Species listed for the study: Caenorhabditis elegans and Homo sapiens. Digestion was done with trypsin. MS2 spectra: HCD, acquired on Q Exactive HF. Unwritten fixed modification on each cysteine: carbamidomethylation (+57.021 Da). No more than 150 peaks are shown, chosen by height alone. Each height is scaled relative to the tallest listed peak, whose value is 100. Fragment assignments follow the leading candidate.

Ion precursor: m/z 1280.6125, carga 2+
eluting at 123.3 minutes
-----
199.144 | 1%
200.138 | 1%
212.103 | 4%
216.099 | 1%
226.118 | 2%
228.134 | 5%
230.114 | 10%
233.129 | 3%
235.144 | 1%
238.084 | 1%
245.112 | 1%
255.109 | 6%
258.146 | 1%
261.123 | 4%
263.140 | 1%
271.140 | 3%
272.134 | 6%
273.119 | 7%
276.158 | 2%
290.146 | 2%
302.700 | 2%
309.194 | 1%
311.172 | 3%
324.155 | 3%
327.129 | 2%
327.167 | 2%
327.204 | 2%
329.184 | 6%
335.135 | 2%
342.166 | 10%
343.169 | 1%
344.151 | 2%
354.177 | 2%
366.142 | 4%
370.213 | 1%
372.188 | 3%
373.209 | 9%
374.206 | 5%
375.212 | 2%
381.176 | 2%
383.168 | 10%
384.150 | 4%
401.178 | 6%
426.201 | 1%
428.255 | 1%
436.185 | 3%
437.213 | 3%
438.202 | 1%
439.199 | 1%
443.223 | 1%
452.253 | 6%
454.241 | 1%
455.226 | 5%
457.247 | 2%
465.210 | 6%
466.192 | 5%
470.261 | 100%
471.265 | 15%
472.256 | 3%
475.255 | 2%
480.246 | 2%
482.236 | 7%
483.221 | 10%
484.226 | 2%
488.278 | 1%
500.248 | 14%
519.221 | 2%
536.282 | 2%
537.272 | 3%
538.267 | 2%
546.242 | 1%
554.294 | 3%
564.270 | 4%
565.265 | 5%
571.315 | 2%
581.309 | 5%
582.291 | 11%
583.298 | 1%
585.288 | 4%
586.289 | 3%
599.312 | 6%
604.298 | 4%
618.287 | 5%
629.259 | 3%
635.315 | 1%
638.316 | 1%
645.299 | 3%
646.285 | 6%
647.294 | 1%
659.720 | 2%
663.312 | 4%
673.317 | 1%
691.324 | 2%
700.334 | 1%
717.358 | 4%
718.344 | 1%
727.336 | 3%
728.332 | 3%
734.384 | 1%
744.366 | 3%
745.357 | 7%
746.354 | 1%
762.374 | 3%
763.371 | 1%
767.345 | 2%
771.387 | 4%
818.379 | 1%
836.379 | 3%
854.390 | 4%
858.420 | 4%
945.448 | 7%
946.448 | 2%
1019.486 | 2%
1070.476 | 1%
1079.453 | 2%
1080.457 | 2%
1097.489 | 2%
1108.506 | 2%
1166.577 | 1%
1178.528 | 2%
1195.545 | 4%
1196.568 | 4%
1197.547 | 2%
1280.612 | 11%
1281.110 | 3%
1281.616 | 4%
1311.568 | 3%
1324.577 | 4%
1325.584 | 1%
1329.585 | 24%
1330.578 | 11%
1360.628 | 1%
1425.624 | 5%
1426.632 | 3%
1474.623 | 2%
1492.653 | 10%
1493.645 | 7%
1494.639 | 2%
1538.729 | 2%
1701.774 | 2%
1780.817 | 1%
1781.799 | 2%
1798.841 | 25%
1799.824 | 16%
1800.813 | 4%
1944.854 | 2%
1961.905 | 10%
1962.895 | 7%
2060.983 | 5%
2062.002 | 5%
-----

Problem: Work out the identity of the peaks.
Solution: 470.261 y4, 1798.841 y16, 471.265 y4 isotope, 500.248 b5, 1280.612 parent++, 582.291 b6-NH3, 483.221 b5-NH3, 383.168 b4-H2O, 230.114 int. TQ, 1961.905 y17, 373.209 y3, 273.119 b3, 482.236 b5-H2O, 745.357 b7-NH3, 1962.895 y17 isotope, 945.448 y9, 401.178 b4, 599.312 b6, 452.253 y4-H2O, 329.184 int. TQV, 255.109 b3-H2O, 374.206 int. PYL, 2062.002 y18 isotope, 1425.624 y13, 228.134 int. QV, 2060.983 y18, 581.309 b6-H2O, 261.123 int. YP, 384.150 b4-NH3, 858.420 y8, 212.103 int. TQ-H2O, 604.298 int. PYLTE, 771.387 y7, 585.288 y5, 1281.616 parent++ 2nd isotope, 1324.577 y12, 1195.545 y11, 744.366 b7-H2O, 233.129 int. YP-CO, 1281.110 parent++ isotope, 324.155 int. PPE, 586.289 y5 isotope, 762.374 b7, 1426.632 y13 isotope, 537.272 int. YPYL, 311.172 int. TQV-H2O, 1108.506 y10, 327.204 int. QVV, 475.255 int. PYLT, 1538.729 y14, 484.226 b5-NH3 isotope, 946.448 y9 isotope, 1944.854 y17-NH3, 1178.528 y11-NH3, 375.212 int. PYL isotope, 1701.774 y15, 276.158 y2, 200.138 int. QV-CO, 1780.817 y16-H2O, 583.298 b6-NH3 isotope, 1325.584 y12 isotope, 216.099 int. NT, 258.146 y2-H2O, 746.354 b7-NH3 isotope, 263.140 int. VY, 443.223 int. NTQV, 235.144 int. VY-CO, 763.371 b7 isotope, 734.384 a7, 199.144 int. VV

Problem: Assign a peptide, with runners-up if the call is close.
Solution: GNTQVVYPYLTESYSSSVDPPEK
Conf.: firm, 99%

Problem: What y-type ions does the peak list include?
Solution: y2, y3, y4, y5, y7, y8, y9, y10, y11, y12, y13, y14, y15, y16, y17 and y18.

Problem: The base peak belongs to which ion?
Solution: The ion observed at m/z 470.261 is y4. It represents the last 4 residues (PPEK), charge 1+.